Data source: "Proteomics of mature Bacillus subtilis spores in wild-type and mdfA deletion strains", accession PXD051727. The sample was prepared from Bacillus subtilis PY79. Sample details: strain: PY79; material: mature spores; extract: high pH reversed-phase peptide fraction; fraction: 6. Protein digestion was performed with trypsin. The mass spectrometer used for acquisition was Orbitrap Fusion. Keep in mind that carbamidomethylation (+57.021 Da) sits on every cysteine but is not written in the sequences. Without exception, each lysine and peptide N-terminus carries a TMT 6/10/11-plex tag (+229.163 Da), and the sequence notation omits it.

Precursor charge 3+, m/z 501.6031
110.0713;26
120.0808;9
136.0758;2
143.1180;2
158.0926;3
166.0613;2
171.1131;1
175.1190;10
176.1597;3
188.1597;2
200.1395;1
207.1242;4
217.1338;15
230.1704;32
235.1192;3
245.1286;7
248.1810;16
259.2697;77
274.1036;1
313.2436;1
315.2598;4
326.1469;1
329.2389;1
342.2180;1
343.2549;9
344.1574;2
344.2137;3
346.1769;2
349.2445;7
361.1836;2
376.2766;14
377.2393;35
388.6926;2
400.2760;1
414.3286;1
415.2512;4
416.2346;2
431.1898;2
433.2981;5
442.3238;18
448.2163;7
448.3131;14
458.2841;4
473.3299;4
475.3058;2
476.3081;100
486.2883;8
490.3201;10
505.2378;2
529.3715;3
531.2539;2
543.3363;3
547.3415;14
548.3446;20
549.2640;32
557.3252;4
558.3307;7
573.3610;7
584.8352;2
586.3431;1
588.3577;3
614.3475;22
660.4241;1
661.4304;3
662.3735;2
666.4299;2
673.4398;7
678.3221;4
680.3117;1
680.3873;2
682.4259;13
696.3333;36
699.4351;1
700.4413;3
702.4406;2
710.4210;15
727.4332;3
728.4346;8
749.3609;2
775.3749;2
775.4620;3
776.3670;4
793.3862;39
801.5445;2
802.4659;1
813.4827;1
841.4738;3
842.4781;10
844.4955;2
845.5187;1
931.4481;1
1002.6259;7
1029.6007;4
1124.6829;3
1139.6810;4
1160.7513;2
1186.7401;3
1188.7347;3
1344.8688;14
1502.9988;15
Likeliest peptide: FVPHPFTSGER, probability 99%
Modified residues: only the fixed ones | Molecular formula: C67[13C]4H104N17[15N]O18 | Mass error: -0.4 ppm | Explained intensity: 52% | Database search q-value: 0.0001 | Organism: Bacillus subtilis | Measured neutral mass: 1501.787 Da | Residues the ladder does not order: G9-E10
Matched peaks: 110.0713 immonium H, 120.0808 immonium F, 158.0926 y1-NH3, 175.1190 y1, 207.1242 int(PH-CO), 217.1338 int(PF-CO), 230.1704 intact tag, 235.1192 int(PH), 245.1286 int(PF), 274.1036 int(SGE), 344.1574 y3-NH3, 346.1769 int(PFT), 349.2445 a1, 361.1836 y3, 377.2393 b1, 431.1898 y4-NH3, 448.2163 y4, 448.3131 a2, 476.3081 b2, 531.2539 y5-H2O, 549.2640 y5, 573.3610 b3, 678.3221 y6-H2O, 682.4259 a4, 696.3333 y6, 710.4210 b4, 775.3749 y7-H2O, 793.3862 y7
Likely interfering peptide: NAAAGLNLGGGK (3+), giving 376.2766 y1, 415.2512 b2, 433.2981 y2, 486.2883 b3, 490.3201 y3, 547.3415 y4, 557.3252 b4, 614.3475 b5, 660.4241 y5, 727.4332 b6, 841.4738 b7